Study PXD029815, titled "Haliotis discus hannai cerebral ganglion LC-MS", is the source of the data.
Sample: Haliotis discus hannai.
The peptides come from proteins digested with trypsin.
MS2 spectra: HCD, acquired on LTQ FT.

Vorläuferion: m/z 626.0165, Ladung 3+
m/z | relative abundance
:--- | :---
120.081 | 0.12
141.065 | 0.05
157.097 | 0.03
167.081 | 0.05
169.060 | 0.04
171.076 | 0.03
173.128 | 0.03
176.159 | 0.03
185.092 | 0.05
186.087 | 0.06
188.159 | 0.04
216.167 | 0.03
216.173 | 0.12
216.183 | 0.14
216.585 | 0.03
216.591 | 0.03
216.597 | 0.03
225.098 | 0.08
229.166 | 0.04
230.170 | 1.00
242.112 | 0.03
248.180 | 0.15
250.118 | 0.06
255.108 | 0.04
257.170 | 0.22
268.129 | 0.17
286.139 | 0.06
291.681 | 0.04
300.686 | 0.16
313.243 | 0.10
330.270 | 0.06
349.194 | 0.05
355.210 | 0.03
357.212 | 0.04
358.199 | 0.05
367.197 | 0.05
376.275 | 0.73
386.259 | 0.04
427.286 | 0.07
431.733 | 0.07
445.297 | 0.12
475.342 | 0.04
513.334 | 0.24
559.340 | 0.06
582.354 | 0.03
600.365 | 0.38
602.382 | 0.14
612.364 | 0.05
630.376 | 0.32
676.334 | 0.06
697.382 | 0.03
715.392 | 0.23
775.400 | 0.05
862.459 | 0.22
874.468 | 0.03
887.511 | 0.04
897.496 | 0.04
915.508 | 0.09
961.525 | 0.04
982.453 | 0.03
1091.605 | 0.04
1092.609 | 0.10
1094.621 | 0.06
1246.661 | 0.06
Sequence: ANSK[TMT6plex]PSTVFDSHK[TMT6plex] (confidence 0.99)
Mods: a TMT 6/10/11-plex tag on K4 and a TMT 6/10/11-plex tag on K13
Theoretical neutral mass: 1875.0256 Da
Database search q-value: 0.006
Protein match: Hemocyanin type 2 (A0A7R6MNQ8)
Protein positions: 3142-3154
Precursor neutral mass: 1875.028 Da
Residues whose order the peaks leave open: A1-N2, S3-K4, P5-T7
Peaks accounted for: 376.275 = y(1) +K[TMT6plex]; 513.334 = y(2) +H; 257.170 = y(2)++; 600.365 = y(3) +S; 300.686 = y(3)++; 715.392 = y(4) +D; 358.199 = y(4)++; 862.459 = y(5) +F; 431.733 = y(5)++; 961.525 = y(6) +V; 1246.661 = y(9) +PST; 186.087 = b(2) +AN; 630.376 = b(4) +SK[TMT6plex]; 915.508 = b(7) +PST; 582.354 = y(3)-H2O; 291.681 = y(3)-H2O++; 697.382 = y(4)-H2O; 349.194 = y(4)-H2O++; 169.060 = b(2)-NH3; 255.108 = b(3)-H2O; 612.364 = b(4)-H2O; 355.210 = b(5)-H2O++; 897.496 = b(7)-H2O; 602.382 = a(4); 887.511 = a(7); 157.097 = int(PS-CO); 167.081 = int(PS-H2O); 185.092 = int(PS); 225.098 = int(SH); 268.129 = int(PST-H2O); 286.139 = int(PST); 427.286 = int(SK[TMT6plex]-H2O); 445.297 = int(SK[TMT6plex]); 559.340 = int(NSK[TMT6plex]); 120.081 = imm(F); 230.170 = intact tag